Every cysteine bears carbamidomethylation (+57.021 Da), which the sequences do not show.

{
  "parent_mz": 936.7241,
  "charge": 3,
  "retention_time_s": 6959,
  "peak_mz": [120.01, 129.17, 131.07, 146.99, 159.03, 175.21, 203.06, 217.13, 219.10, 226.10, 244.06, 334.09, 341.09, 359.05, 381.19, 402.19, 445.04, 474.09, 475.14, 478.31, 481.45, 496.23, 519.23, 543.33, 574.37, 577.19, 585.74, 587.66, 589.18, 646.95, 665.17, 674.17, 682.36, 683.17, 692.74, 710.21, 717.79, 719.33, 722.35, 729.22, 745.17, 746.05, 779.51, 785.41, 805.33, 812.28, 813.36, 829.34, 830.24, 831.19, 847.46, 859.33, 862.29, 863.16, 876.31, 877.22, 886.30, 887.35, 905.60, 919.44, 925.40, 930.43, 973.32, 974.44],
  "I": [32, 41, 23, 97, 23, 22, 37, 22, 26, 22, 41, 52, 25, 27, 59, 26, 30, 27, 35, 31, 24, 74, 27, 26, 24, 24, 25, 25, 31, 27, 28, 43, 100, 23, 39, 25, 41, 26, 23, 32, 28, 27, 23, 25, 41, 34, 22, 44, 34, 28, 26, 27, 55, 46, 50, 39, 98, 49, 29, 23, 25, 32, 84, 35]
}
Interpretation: ADM(+15.99)ANEDLLSDGTNENESGFWDSFK, 90%
Calculated monoisotopic mass: 2807.1504 Da
Error: +0.0 ppm
Share of listed intensity explained: 39%
Taxon: Mus musculus
Measured neutral mass: 2807.150 Da
Peak labels:
immonium F: 120.01
y1: 146.99
immonium W: 159.03
b3: 334.09
y3: 381.19
y4: 496.23
b5: 519.23
y5: 682.36
y5 iso1: 683.17
b7-H2O: 745.17
y6: 829.34
b8-NH3: 859.33
b8: 876.31
y7: 886.30
y7 iso1: 887.35
y8: 973.32
y8 iso1: 974.44

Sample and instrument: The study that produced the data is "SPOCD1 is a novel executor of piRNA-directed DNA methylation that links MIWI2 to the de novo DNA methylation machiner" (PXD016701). Source species: Mus musculus. The study asks how the piRNA-guided protein MIWI2 directs de novo DNA methylation of young transposable elements in male foetal germ cells. Anti-HA affinity purifications from foetal testes of mice carrying HA-tagged SPOCD1 were compared with the same purification from wild-type testes to find SPOCD1-associated proteins, with lysates treated with benzonase. Sample details: material: foetal testis; time: embryonic day 16.5; genotype: Spocd1 HA-tagged (Spocd1HA/+); treatment: benzonase; extract: anti-HA immunoprecipitation. Proteins were proteolysed with trypsin. Precursors were fragmented using HCD; instrument: Orbitrap Fusion Lumos. The fragment scans are low resolution (about ±0.5 m/z).